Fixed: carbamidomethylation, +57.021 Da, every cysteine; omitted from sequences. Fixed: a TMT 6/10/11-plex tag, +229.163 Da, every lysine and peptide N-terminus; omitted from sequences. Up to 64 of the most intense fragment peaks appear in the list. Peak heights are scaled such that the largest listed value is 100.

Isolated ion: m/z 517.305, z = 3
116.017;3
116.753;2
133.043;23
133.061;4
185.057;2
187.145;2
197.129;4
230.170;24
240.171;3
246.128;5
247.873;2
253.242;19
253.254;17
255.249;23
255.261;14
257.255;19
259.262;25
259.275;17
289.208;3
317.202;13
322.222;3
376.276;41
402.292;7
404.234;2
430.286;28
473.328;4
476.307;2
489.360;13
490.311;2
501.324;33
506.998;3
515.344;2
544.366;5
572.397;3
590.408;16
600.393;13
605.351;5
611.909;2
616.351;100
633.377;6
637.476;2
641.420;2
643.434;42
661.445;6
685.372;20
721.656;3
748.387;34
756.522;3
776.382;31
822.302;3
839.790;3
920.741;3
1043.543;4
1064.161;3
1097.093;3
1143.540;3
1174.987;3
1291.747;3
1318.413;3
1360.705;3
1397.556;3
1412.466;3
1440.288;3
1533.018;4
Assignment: SIADCIATLK (0.99)
Modified residues: only the fixed ones; Theoretical neutral mass: 1548.8951 Da; Share of listed intensity explained: 61%; Cleavages seen: 9 of 9; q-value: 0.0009; Observed mass: 1548.893 Da
Identified fragments: 376.276 [y1], 489.360 [y2], 590.408 [y3], 661.445 [y4], 317.202 [b1], 430.286 [b2], 501.324 [b3], 616.351 [b4], 776.382 [b5], 572.397 [y3-H2O], 643.434 [y4-H2O], 322.222 [y4-H2O(2+)], 756.522 [y5-H2O], 1043.543 [b8-H2O], 289.208 [a1], 402.292 [a2], 473.328 [a3], 748.387 [a5], 133.043 [imm. C(cam)], 230.170 [tag ion]

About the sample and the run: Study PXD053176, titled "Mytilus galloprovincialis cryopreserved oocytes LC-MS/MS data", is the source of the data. The material is from Mytilus galloprovincialis. Sample details: material: oocytes; multiplexed conditions: seawater control, DMSO 1.5 M, ethylene glycol 1.5 M, each cryoprotectant with flash freezing or monitored slow freezing; fraction: 6. Cleaved with trypsin. Instrument | LTQ Orbitrap Elite.